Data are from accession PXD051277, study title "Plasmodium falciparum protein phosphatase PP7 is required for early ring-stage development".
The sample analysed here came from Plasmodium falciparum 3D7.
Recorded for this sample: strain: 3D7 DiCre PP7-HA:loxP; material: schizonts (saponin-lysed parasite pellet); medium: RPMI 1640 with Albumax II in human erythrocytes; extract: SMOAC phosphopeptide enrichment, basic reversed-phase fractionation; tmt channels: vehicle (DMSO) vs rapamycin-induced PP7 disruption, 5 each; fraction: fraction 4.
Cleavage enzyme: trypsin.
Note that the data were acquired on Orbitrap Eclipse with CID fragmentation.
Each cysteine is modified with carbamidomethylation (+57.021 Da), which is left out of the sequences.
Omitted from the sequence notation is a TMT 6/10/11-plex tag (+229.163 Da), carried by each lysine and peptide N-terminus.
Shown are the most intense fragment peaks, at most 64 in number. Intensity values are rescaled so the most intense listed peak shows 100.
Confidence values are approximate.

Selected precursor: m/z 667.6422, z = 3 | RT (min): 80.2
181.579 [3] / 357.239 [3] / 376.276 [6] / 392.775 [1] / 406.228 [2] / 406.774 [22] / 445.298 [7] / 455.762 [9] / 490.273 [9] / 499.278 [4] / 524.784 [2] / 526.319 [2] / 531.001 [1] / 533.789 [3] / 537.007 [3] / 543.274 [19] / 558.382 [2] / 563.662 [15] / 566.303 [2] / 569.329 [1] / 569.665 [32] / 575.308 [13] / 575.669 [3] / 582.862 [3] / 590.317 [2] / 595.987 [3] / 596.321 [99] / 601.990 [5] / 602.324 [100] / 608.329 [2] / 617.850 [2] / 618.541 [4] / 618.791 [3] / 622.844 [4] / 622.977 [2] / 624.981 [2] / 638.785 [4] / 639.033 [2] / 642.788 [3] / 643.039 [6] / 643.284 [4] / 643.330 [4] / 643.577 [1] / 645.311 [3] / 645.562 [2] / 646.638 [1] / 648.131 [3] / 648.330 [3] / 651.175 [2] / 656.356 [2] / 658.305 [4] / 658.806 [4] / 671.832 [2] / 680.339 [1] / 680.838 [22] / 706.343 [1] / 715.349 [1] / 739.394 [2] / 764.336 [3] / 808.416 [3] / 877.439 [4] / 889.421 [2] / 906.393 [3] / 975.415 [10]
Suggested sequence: KGS(ph)VSS(ph)T(ph)IS(ph)K - medium / KGS(ph)VS(ph)ST(ph)IS(ph)K - very low
The site of the modification is ambiguous.
Protein: Peroxiredoxin (PF3D7_1027300, Q8IJD0)
Residues: 224-233
Precursor neutral mass: 1999.905 Da
Labelled peaks for the first candidate:
- y1, 376.276
- y2, 543.274
- y3, 656.356
- b3^2, 406.228
- b4^2, 455.762
- b5^2, 499.278
- y2-H3PO4, 445.298
- y3-H3PO4, 558.382
- y4-H3PO4, 739.394
- y5-H3PO4, 906.393
- b3-H3PO4^2, 357.239
- b4-H3PO4^2, 406.774
- b5-H2O^2, 490.273
- b6-H3PO4^2, 533.789
- b8-H3PO4^2, 680.838
- b9-H3PO4^2, 764.336